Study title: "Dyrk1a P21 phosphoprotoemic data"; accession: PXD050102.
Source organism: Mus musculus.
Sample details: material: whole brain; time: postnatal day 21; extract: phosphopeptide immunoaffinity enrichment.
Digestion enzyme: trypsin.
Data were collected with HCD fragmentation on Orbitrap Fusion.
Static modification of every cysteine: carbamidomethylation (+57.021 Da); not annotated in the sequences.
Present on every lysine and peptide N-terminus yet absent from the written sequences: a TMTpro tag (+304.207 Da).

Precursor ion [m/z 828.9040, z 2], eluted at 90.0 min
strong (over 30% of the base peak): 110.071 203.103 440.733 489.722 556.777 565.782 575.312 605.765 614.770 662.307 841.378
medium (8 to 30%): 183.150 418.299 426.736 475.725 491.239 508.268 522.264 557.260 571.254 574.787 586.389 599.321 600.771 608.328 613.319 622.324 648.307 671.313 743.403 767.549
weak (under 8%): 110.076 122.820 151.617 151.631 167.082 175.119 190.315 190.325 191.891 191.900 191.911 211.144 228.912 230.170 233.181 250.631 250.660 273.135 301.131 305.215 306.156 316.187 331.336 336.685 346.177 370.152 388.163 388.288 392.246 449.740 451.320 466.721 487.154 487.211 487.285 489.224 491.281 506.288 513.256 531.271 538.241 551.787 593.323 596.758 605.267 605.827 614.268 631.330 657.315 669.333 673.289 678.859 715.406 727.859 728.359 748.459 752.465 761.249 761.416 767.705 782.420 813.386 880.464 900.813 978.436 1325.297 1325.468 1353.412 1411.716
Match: SNS(ph)PAHYSLLPS - 99%
Modifications: phosphorylation on S3
Error: +3.2 ppm
Matched intensity: 60%
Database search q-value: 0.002
Source protein: Connector enhancer of kinase suppressor of ras 2 (Cnksr2, Q80YA9)
Protein's organism: Mus musculus
Precursor neutral mass: 1655.793 Da
Cleavage: one end was not made by the enzyme
Residues the ladder does not order: P4-A5, P11-S12
Interpreted peaks: imm. H = 110.07, int. LP-CO = 183.15, y(2) = 203.10, int. LP = 211.14, int. HY-CO = 273.14, int. HY = 301.13, tag ion = 305.22, int. PAH = 306.16, y(3) = 316.19, int. HYS-H2O = 370.15, int. HYS = 388.16, b(1) = 392.25, b(6)-H3PO4++ = 440.73, b(6)++ = 489.72, b(2) = 506.29, b(7)-H3PO4++ = 522.26, b(8)-H3PO4++ = 565.78, b(7)++ = 571.25, b(3)-H3PO4 = 575.31, b(8)-H2O++ = 605.77, b(8)++ = 614.77, b(9)-H3PO4++ = 622.32, b(9)-H2O++ = 662.31, int. PAHYSL = 669.33, b(9)++ = 671.31, b(3) = 673.29, b(10)-H3PO4++ = 678.86, b(10)++ = 727.86, b(10)++ M+1 = 728.36, b(5)-H3PO4 = 743.40, a(5) = 813.39, b(5) = 841.38, b(6)-H3PO4 = 880.46, b(6) = 978.44